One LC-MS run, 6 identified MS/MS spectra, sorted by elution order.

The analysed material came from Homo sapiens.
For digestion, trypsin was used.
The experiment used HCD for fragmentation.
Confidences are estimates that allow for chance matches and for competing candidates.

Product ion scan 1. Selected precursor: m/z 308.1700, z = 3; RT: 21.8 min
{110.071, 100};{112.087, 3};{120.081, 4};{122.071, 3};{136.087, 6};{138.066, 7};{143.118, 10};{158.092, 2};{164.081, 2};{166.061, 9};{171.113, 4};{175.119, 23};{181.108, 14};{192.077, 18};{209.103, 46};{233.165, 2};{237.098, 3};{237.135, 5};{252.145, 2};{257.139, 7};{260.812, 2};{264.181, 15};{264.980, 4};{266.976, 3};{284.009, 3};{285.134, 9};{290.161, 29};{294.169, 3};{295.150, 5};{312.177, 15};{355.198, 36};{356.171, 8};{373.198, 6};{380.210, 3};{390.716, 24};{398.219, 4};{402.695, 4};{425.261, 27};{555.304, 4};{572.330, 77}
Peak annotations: 110.071 -> Imm-H; 572.330 -> y4; 209.103 -> int AH; 355.198 -> y5++; 425.261 -> y3; 390.716 -> y6++; 175.119 -> y1; 312.177 -> y2; 181.108 -> int AH-CO; 285.134 -> int HF; 356.171 -> int AHF; 257.139 -> int HF-CO; 295.150 -> y2-NH3; 237.135 -> y5+++; 120.081 -> Imm-F; 398.219 -> int HFI; 555.304 -> y4-NH3; 112.087 -> Imm-R-NH3; 294.169 -> y2-H2O; 158.092 -> y1-NH3; 260.812 -> y6+++
Putative IDs: {"[Carbamyl]-VAHFIHR": 0.90}
Modifications: carbamylation on the N-terminus; Monoisotopic mass: 921.4933 Da; Backbone bonds with an ion: 6 of 6; Protein match: Serine hydroxymethyltransferase, cytosolic (SHMT1, P34896); Taxon: Homo sapiens; Stretches of unproven order: none

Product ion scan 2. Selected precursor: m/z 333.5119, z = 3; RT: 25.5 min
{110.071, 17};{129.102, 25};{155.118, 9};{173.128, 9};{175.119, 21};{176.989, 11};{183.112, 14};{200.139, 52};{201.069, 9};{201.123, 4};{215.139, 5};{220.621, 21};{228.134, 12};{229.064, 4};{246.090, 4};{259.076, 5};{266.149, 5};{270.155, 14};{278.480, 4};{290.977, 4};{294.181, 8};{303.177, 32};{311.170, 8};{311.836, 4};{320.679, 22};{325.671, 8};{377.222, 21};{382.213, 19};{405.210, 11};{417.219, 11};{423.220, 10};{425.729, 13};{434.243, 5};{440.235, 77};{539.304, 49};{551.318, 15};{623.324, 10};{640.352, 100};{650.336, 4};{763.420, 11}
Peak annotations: 640.352 -> y5; 440.235 -> y3; 200.139 -> int NL-CO; 539.304 -> y4; 303.177 -> y2; 320.679 -> y5++; 220.621 -> y3++; 377.222 -> y6++; 175.119 -> y1; 110.071 -> Imm-H; 270.155 -> y4++; 183.112 -> int TV-H2O; 425.729 -> y7-NH3++; 228.134 -> int NL; 623.324 -> y5-NH3; 173.128 -> int TV-CO; 434.243 -> y7++; 215.139 -> int LT; 246.090 -> b2; 229.064 -> b2-NH3; 201.123 -> int TV
Putative IDs: {"MNLTVHQR": 0.99}
Modifications: none; Monoisotopic mass: 997.5127 Da; Backbone bonds with an ion: 7 of 7; Stretches of unproven order: none

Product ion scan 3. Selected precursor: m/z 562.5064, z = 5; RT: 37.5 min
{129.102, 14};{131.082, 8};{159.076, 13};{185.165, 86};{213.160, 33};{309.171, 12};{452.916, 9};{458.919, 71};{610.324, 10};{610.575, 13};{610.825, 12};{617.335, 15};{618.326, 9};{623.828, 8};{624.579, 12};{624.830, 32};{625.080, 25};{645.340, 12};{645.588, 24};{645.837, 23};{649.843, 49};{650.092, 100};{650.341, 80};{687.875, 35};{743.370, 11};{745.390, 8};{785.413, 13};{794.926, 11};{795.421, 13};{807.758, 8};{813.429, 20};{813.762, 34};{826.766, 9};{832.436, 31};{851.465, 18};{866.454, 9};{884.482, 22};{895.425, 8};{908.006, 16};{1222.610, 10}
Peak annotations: 185.165 -> a2; 458.919 -> y13+++; 687.875 -> y13++; 813.762 -> y23+++ 13C; 213.160 -> b2; 832.436 -> y24+++; 813.429 -> y23+++; 851.465 -> y16++; 908.006 -> y17++; 617.335 -> y6; 129.102 -> y1-H2O; 795.421 -> y15++ 13C; 309.171 -> y6++; 794.926 -> y15++; 745.390 -> y14++
Putative IDs: {"IVTGGSDNHLILVDLRSKGTDGGRAEK": 0.90}
Modifications: none; Monoisotopic mass: 2807.4890 Da; Backbone bonds with an ion: 9 of 26; Protein match: Serine hydroxymethyltransferase, cytosolic (SHMT1, P34896); Taxon: Homo sapiens; Stretches of unproven order: I1-V2, G5-L10, L15-D21, G22-K27

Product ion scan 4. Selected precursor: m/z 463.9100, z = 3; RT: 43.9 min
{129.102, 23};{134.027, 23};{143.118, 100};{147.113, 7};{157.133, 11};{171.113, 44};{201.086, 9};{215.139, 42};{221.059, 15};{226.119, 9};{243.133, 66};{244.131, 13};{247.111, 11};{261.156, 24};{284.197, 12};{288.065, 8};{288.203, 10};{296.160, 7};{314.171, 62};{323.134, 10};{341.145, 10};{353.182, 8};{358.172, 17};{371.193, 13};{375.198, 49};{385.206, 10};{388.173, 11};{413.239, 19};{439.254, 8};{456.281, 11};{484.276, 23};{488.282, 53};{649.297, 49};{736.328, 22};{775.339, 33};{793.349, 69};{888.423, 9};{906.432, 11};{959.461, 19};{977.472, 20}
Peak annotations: 143.118 -> a2; 793.349 -> y7; 243.133 -> int LE; 314.171 -> int LEA; 649.297 -> y5; 171.113 -> b2; 215.139 -> int LE-CO; 775.339 -> y7-H2O; 261.156 -> y2; 129.102 -> y1-H2O; 484.276 -> b5; 736.328 -> y6; 977.472 -> y9; 413.239 -> b4; 959.461 -> y9-H2O; 358.172 -> y3-H2O; 244.131 -> y2-NH3; 371.193 -> int EALG; 284.197 -> b3; 388.173 -> y7-H2O++; 906.432 -> y8; 456.281 -> a5; 201.086 -> int EA; 888.423 -> y8-H2O; 296.160 -> int LEA-H2O; 147.113 -> y1
Putative IDs: {"AVLEALGSC[Carbamidomethyl]LN[Deamidated]NK": 0.85}
Modifications: carbamidomethylation on C9 and deamidation on N11; Monoisotopic mass: 1388.6970 Da; Backbone bonds with an ion: 9 of 12; Protein match: Serine hydroxymethyltransferase, cytosolic (SHMT1, P34896); Taxon: Homo sapiens; Stretches of unproven order: A1-V2, C9-N11

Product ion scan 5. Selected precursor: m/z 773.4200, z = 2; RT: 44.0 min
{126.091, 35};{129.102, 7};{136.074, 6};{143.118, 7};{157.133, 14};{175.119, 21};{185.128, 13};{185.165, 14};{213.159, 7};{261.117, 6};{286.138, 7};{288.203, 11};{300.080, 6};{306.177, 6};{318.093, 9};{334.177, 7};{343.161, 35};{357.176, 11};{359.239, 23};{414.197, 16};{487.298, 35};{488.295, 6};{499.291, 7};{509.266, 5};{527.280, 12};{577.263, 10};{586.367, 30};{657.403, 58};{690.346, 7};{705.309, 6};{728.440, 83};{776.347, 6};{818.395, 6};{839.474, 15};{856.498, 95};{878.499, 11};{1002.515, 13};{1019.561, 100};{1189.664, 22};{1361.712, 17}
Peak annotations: 1019.561 -> y9; 856.498 -> y8; 728.440 -> y7; 657.403 -> y6; 487.298 -> y4; 126.091 -> Imm-K(ac)-NH3; 343.161 -> int GDK[Acetyl]; 586.367 -> y5; 359.239 -> y3; 1189.664 -> y10; 175.119 -> y1; 1361.712 -> y12; 414.197 -> int AGDK[Acetyl]; 839.474 -> y8-NH3; 157.133 -> a2; 185.128 -> b2; 527.280 -> b5; 357.176 -> b4; 288.203 -> y2; 577.263 -> int DK[Acetyl]YQ; 143.118 -> Imm-K(ac); 286.138 -> int DK[Acetyl]; 334.177 -> int K[Acetyl]Y; 690.346 -> b6; 818.395 -> b7; 136.074 -> Imm-Y; 509.266 -> b5-H2O
Putative IDs: {"LAGDK[Acetyl]YQAAVQALR": 0.99}
Modifications: acetylation on K5; Monoisotopic mass: 1544.8311 Da; Backbone bonds with an ion: 11 of 13; Protein match: Serine hydroxymethyltransferase, cytosolic (SHMT1, P34896); Taxon: Homo sapiens; Stretches of unproven order: L1-A2, G3-D4

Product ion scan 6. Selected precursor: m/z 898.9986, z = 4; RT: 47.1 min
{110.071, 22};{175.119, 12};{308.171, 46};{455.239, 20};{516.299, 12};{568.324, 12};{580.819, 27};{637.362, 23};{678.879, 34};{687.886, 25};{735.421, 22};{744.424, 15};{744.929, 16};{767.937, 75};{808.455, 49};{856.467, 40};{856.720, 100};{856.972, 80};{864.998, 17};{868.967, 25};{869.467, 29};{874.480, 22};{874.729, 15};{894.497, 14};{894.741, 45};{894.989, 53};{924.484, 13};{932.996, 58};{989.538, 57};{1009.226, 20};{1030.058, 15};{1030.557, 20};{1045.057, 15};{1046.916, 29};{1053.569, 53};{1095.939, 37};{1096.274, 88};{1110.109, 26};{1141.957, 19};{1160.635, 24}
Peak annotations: 856.720 -> y29++++ 13C; 1096.274 -> y28+++ 13C; 856.972 -> y29++++ 13C2; 767.937 -> y13++; 932.996 -> y16++; 989.538 -> y17++; 894.989 -> prec-NH3++++ 13C; 1053.569 -> y18++; 808.455 -> b14++; 308.171 -> b3; 894.741 -> prec-NH3++++; 856.467 -> y29++++; 1095.939 -> y28+++; 678.879 -> b12-H2O++; 1046.916 -> y27+++; 869.467 -> y15++ 13C; 580.819 -> b10++; 1110.109 -> y19++; 687.886 -> b12++; 868.967 -> y15++; 1160.635 -> b10; 637.362 -> b11++; 110.071 -> Imm-H; 735.421 -> b13-H2O++; 1030.557 -> b18++ 13C; 455.239 -> b4; 1009.226 -> y26+++; 864.998 -> b15++; 744.929 -> b13++ 13C; 1045.057 -> y18-NH3++; 744.424 -> b13++; 1030.058 -> b18++; 894.497 -> prec-H2O++++; 924.484 -> y16-NH3++; 516.299 -> b9++; 568.324 -> b5; 175.119 -> y1
Putative IDs: {"VAHFIHRGIELTLQIQSDTGVRATLKEFKER": 0.90}
Modifications: none; Monoisotopic mass: 3591.9638 Da; Backbone bonds with an ion: 14 of 30; Protein match: Serine hydroxymethyltransferase, cytosolic (SHMT1, P34896); Taxon: Homo sapiens; Stretches of unproven order: V1-A2, H6-I9, S17-D18, T19-E30